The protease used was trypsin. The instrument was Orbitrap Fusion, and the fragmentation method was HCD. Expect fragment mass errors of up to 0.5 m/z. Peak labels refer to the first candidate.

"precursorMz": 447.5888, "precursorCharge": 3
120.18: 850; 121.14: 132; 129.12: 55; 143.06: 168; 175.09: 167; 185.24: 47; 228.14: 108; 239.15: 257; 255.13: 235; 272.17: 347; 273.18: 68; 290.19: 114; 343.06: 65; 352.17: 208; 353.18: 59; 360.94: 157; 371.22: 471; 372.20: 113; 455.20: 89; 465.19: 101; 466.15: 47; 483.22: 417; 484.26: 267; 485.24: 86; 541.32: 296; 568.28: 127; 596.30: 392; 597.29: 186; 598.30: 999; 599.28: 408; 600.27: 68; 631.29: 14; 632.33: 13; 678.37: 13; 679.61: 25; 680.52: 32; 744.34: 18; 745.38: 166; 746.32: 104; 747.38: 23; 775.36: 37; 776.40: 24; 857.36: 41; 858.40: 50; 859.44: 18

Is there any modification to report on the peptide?
None to report.

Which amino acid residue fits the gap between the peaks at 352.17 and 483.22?
That is a gap of 131.05, so it matches methionine (M) (residue mass 131.04).

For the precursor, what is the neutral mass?
By the relation M = (m/z − 1.00728) × 3, M is 1339.745 Da.

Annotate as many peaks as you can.
598.30 y6 | 371.22 y3 | 483.22 b4 | 599.28 y6 isotope | 596.30 b5 | 272.17 y2 | 541.32 y5 | 484.26 y4 | 239.15 b2 | 255.13 y2-17 | 352.17 b3 | 597.29 b5 isotope | 175.09 y1 | 745.38 y7 | 568.28 a5 | 746.32 y7 isotope | 465.19 b4-18 | 455.20 a4 | 485.24 y4 isotope | 858.40 y8 | 857.36 b8 | 859.44 y8 isotope

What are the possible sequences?
#1 HTLMLFGGIVPR (confidence 0.99)

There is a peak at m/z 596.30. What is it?
That's b5 at m/z 596.30, in other words the first 5 residues (HTLML), charge 1+.